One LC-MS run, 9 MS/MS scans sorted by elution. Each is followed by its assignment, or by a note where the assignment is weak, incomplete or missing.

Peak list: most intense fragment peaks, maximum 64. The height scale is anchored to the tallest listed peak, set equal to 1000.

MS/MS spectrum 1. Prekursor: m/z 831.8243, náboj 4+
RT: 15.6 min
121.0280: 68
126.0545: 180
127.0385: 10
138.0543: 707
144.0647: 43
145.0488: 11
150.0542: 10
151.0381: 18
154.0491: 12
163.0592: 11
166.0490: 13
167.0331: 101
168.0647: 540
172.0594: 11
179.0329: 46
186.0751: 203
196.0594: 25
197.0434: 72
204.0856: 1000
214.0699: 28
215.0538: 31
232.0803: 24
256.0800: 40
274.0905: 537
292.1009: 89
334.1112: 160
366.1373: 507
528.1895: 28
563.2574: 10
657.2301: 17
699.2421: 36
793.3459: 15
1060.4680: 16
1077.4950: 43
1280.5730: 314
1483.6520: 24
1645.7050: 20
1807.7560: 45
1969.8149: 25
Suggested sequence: ANVTEEQMR carrying about 2246 Da of N-glycan of unsettled composition, taking the precursor as the M+1 isotope peak
Certainty: 90%
Precursor neutral mass: 3323.268 Da
Assignments:
121.0280: 68 = ?
126.0545: 180 = ?
127.0385: 10 = ?
138.0543: 707 = ox HexNAc fragment
144.0647: 43 = ox HexNAc fragment
145.0488: 11 = ?
150.0542: 10 = ?
151.0381: 18 = ?
154.0491: 12 = ?
163.0592: 11 = ?
166.0490: 13 = ?
167.0331: 101 = ?
168.0647: 540 = ox HexNAc-2H2O
172.0594: 11 = ?
179.0329: 46 = ?
186.0751: 203 = ox HexNAc-H2O
196.0594: 25 = ?
197.0434: 72 = ?
204.0856: 1000 = ox HexNAc
214.0699: 28 = ?
215.0538: 31 = ?
232.0803: 24 = ?
256.0800: 40 = ?
274.0905: 537 = ox NeuAc-H2O
292.1009: 89 = ox NeuAc
334.1112: 160 = ?
366.1373: 507 = ox HexHexNAc
528.1895: 28 = ox Hex2HexNAc
563.2574: 10 = y4
657.2301: 17 = ox HexHexNAcNeuAc
699.2421: 36 = ?
793.3459: 15 = y6
1060.4680: 16 = ?
1077.4950: 43 = Y0
1280.5730: 314 = Y1
1483.6520: 24 = Y2
1645.7050: 20 = Y3
1807.7560: 45 = Y4
1969.8149: 25 = Y5

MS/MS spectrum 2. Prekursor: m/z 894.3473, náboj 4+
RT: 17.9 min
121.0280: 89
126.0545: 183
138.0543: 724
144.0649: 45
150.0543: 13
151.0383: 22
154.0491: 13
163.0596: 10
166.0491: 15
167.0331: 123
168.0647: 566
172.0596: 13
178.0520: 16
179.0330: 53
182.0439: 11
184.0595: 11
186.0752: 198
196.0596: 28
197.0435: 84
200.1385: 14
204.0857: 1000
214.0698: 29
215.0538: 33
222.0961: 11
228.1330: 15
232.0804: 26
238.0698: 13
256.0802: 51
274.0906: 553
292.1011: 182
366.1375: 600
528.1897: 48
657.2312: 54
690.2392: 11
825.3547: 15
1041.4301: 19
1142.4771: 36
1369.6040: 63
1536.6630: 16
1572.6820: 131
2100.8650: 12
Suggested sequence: N(HexNAc4Hex5NeuAc2)ITSESTC(cam)C(cam)VAK
Certainty: 90%
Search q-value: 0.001 | Precursor neutral mass: 3573.360 Da | Order not fixed by the main ion series: N1-I2, S4-E5, S6-K12
Assignments:
121.0280: 89 = ?
126.0545: 183 = ?
138.0543: 724 = ox HexNAc fragment
144.0649: 45 = ox HexNAc fragment
150.0543: 13 = ?
151.0383: 22 = ?
154.0491: 13 = ?
163.0596: 10 = ?
166.0491: 15 = ?
167.0331: 123 = ?
168.0647: 566 = ox HexNAc-2H2O
172.0596: 13 = ?
178.0520: 16 = ?
179.0330: 53 = ?
182.0439: 11 = ?
184.0595: 11 = ?
186.0752: 198 = ox HexNAc-H2O
196.0596: 28 = ?
197.0435: 84 = ?
200.1385: 14 = a2
204.0857: 1000 = ox HexNAc
214.0698: 29 = ?
215.0538: 33 = ?
222.0961: 11 = ?
228.1330: 15 = b2
232.0804: 26 = ?
238.0698: 13 = ?
256.0802: 51 = ?
274.0906: 553 = ox NeuAc-H2O
292.1011: 182 = ox NeuAc
366.1375: 600 = ox HexHexNAc
528.1897: 48 = ox Hex2HexNAc
657.2312: 54 = ox HexHexNAcNeuAc
690.2392: 11 = ?
825.3547: 15 = y7
1041.4301: 19 = y9
1142.4771: 36 = y10
1369.6040: 63 = Y0
1536.6630: 16 = ?
1572.6820: 131 = Y1
2100.8650: 12 = ?

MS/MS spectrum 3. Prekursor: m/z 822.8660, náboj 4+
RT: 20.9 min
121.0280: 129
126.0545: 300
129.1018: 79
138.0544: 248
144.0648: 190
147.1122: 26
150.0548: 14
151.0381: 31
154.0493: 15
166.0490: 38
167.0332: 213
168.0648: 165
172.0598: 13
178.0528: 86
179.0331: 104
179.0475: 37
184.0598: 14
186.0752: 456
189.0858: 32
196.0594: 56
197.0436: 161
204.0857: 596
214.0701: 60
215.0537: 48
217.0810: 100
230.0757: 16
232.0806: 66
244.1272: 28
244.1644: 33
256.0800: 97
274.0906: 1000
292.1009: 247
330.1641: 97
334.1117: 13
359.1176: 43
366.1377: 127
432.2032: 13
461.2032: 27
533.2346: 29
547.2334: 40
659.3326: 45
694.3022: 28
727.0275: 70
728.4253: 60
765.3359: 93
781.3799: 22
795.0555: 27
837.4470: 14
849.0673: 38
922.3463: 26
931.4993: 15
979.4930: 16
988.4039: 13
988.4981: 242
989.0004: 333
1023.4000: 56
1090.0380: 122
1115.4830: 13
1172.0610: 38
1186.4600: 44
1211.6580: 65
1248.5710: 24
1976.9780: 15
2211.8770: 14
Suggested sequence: TSDKDFAPASEVPAKSTPK and O-linked sugar of composition HexNAc2Hex2NeuAc2 (+1312.455 Da), position not fixed by the fragments
Certainty: 90%
Precursor neutral mass: 3287.435 Da
Assignments:
121.0280: 129 = ?
126.0545: 300 = ?
129.1018: 79 = y1-H2O
138.0544: 248 = ox HexNAc fragment
144.0648: 190 = ox HexNAc fragment
147.1122: 26 = y1
150.0548: 14 = ?
151.0381: 31 = ?
154.0493: 15 = ?
166.0490: 38 = ?
167.0332: 213 = ?
168.0648: 165 = ox HexNAc-2H2O
172.0598: 13 = ?
178.0528: 86 = ?
179.0331: 104 = ?
179.0475: 37 = ?
184.0598: 14 = ?
186.0752: 456 = ox HexNAc-H2O
189.0858: 32 = b2
196.0594: 56 = ?
197.0436: 161 = ?
204.0857: 596 = ox HexNAc
214.0701: 60 = ?
215.0537: 48 = ?
217.0810: 100 = internal SE
230.0757: 16 = ?
232.0806: 66 = ?
244.1272: 28 = internal DK
244.1644: 33 = y2
256.0800: 97 = ?
274.0906: 1000 = ox NeuAc-H2O
292.1009: 247 = ox NeuAc
330.1641: 97 = ?
334.1117: 13 = ?
359.1176: 43 = ?
366.1377: 127 = ox HexHexNAc
432.2032: 13 = b4
461.2032: 27 = ?
533.2346: 29 = ?
547.2334: 40 = b5
659.3326: 45 = Y0(3+)
694.3022: 28 = b6
727.0275: 70 = Y1(3+)
728.4253: 60 = y7
765.3359: 93 = b7
781.3799: 22 = ?
795.0555: 27 = ?
837.4470: 14 = ?
849.0673: 38 = ?
922.3463: 26 = ?
931.4993: 15 = ?
979.4930: 16 = ?
988.4039: 13 = ?
988.4981: 242 = Y0(2+)
989.0004: 333 = Y0(2+)+i
1023.4000: 56 = ?
1090.0380: 122 = Y1(2+)
1115.4830: 13 = ?
1172.0610: 38 = ?
1186.4600: 44 = ?
1211.6580: 65 = y12
1248.5710: 24 = b12
1976.9780: 15 = ?
2211.8770: 14 = ?

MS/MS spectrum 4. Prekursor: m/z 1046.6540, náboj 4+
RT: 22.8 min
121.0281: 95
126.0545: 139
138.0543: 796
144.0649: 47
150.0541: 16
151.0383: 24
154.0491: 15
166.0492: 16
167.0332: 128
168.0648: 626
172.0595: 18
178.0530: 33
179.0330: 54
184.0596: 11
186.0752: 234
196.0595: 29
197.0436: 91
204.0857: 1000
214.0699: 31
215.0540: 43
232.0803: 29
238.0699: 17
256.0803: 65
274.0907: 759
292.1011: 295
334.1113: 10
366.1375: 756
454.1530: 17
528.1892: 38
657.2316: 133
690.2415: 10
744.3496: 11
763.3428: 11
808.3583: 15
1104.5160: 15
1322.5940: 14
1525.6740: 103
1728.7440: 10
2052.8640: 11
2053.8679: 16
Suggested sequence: none found
Precursor neutral mass: 4182.587 Da

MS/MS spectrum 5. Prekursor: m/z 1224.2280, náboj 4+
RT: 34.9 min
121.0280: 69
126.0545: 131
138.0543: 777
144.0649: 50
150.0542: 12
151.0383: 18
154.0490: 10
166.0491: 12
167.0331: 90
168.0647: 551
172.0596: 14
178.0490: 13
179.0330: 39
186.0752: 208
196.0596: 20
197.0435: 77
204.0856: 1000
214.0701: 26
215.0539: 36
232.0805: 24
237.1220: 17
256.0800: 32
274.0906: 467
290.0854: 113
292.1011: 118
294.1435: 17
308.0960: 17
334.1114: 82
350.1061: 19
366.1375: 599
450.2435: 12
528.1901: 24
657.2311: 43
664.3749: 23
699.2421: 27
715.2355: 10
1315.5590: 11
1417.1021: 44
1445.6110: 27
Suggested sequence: unassigned
Precursor neutral mass: 4892.883 Da

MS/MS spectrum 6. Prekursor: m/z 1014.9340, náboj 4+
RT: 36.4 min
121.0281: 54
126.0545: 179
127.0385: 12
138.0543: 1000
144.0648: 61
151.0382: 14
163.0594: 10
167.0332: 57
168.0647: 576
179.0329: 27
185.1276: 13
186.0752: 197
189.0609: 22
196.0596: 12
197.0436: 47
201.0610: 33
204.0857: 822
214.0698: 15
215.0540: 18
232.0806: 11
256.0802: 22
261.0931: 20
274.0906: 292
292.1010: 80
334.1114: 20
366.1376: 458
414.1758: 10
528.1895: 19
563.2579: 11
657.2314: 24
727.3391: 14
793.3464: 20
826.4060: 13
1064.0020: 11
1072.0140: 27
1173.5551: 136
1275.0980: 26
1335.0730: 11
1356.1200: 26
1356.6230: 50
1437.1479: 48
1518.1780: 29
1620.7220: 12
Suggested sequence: no confident match
Precursor neutral mass: 4055.707 Da

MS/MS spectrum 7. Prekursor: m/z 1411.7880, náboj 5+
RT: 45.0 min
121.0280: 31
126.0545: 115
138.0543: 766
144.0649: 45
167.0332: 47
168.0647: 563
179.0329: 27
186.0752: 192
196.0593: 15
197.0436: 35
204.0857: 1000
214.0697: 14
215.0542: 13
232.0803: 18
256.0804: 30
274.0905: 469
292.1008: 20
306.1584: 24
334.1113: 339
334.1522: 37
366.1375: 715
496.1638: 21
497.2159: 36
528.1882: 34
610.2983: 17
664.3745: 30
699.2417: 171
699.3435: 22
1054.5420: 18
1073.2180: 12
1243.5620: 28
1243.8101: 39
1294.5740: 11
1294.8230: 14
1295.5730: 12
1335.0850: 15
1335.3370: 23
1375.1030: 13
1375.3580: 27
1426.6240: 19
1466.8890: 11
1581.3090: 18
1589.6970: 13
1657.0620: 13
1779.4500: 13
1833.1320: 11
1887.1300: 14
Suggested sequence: no confident match
Precursor neutral mass: 7053.904 Da

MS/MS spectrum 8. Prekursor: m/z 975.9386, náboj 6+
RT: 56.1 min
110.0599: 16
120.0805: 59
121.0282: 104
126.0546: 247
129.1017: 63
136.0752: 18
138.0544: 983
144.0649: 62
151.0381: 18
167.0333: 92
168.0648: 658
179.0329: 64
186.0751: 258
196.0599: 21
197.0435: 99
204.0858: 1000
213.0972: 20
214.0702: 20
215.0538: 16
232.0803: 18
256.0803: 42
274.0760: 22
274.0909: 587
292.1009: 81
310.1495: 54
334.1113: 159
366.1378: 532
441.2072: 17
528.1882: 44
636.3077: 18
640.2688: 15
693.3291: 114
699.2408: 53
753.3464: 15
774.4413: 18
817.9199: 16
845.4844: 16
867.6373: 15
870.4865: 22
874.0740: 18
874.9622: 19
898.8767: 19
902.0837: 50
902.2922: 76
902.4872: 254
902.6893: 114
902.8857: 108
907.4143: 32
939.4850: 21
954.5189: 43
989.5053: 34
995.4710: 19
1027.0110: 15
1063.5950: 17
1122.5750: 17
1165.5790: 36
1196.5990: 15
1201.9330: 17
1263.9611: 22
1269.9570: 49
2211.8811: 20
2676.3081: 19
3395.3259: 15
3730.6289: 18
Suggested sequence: unknown
Precursor neutral mass: 5849.588 Da

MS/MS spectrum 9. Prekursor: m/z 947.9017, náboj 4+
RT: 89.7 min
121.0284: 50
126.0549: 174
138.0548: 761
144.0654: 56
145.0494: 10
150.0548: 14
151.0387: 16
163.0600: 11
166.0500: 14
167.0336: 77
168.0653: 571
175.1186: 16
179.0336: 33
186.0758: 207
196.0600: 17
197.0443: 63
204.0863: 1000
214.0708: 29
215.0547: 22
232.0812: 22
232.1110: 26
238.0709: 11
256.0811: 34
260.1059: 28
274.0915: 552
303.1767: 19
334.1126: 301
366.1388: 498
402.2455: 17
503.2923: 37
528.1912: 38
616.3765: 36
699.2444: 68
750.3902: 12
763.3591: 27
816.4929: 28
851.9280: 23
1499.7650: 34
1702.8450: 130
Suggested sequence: C(cam)VYNFSILTVQR with an N-glycan of about 2288 Da, composition not settled, taking the precursor as the M+1 isotope peak
Certainty: 90%
Precursor neutral mass: 3787.578 Da
Assignments:
121.0284: 50 = ?
126.0549: 174 = ?
138.0548: 761 = ox HexNAc fragment
144.0654: 56 = ox HexNAc fragment
145.0494: 10 = ?
150.0548: 14 = ?
151.0387: 16 = ?
163.0600: 11 = ?
166.0500: 14 = ?
167.0336: 77 = ?
168.0653: 571 = ox HexNAc-2H2O
175.1186: 16 = y1
179.0336: 33 = ?
186.0758: 207 = ox HexNAc-H2O
196.0600: 17 = ?
197.0443: 63 = ?
204.0863: 1000 = ox HexNAc
214.0708: 29 = ?
215.0547: 22 = ?
232.0812: 22 = ?
232.1110: 26 = a2
238.0709: 11 = ?
256.0811: 34 = ?
260.1059: 28 = b2
274.0915: 552 = ox NeuAc-H2O
303.1767: 19 = y2
334.1126: 301 = ?
366.1388: 498 = ox HexHexNAc
402.2455: 17 = y3
503.2923: 37 = y4
528.1912: 38 = ox Hex2HexNAc
616.3765: 36 = y5
699.2444: 68 = ?
750.3902: 12 = Y0(2+)
763.3591: 27 = ?
816.4929: 28 = y7
851.9280: 23 = Y1(2+)
1499.7650: 34 = Y0
1702.8450: 130 = Y1

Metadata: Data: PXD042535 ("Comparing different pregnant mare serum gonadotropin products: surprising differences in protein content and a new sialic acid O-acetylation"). In terms of species, the sample is from Equus caballus. 50 µg of each product digested by modified FASP (3K MWCO filter, DTT reduction, iodoacetamide alkylation) with trypsin or GluC for 16 h, C18 ZipTip desalting; LC-MS/MS on Q Exactive. Sample conditions: material: pregnant mare serum gonadotropin product; product: company B. Digested with trypsin. The measurements were made on Q Exactive.